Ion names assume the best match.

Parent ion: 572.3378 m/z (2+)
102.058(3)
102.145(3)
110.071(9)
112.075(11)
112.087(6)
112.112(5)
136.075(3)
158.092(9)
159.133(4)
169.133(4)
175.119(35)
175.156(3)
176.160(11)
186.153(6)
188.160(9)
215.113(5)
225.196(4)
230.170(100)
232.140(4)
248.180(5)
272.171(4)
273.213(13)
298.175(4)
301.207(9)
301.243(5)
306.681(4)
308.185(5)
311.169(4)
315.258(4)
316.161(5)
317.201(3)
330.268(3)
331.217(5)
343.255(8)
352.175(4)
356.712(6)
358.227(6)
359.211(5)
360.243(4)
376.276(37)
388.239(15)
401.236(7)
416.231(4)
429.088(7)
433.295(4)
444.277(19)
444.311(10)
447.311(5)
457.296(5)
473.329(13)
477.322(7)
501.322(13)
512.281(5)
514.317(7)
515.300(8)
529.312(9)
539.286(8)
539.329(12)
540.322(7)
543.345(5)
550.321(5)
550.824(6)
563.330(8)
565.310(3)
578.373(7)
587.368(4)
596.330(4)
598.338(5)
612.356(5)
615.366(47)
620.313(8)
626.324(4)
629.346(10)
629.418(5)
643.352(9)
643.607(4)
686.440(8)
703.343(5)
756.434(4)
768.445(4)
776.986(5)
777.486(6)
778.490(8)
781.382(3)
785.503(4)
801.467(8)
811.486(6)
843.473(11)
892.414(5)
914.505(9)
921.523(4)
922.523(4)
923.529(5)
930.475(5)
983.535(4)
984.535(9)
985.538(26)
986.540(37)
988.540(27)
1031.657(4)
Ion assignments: 175.119 y1 +R, 232.140 y2 +G, 529.312 y5 +PVT, 643.352 y6 +N, 756.434 y7 +I, 843.473 y8 +S, 301.207 b1 +[TMT6plex]-A, 388.239 b2 +S, 501.322 b3 +I, 615.366 b4 +N, 811.486 b6 +PV, 158.092 y1-NH3, 215.113 y2-NH3, 316.161 y3-NH3, 512.281 y5-NH3, 626.324 y6-NH3, 598.338 b4-NH3, 273.213 a1, 360.243 a2, 473.329 a3, 587.368 a4, 563.330 precursor-H2O++, 298.175 internal-PVT, 311.169 internal-NPV, 112.087 R-NH3 immonium, 230.170 intact tag
First choice: [TMT6plex]-ASINPVTGR
Match confidence: very strong, 99%
Formula: C46[13C]4H87N14[15N]O15
Monoisotopic mass: 1142.6611 Da
Matched intensity: 39%
Protein match: Chaperone Ric-8A (Ric8a, Q80ZG1)
Location: 450-458
Precursor neutral mass: 1142.661 Da
Residues whose order the peaks leave open: P5-V6

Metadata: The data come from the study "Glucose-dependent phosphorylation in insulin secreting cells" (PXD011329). This one is from Rattus norvegicus. Experimental condition: strain: INS-1E; material: cell lysate; medium: Krebs-Ringer bicarbonate HEPES buffer; multiplexed conditions: high glucose 16.7 mM and low glucose 2.5 mM at 5, 30 and 60 min. Protease: trypsin. Instrument: LTQ Orbitrap Elite.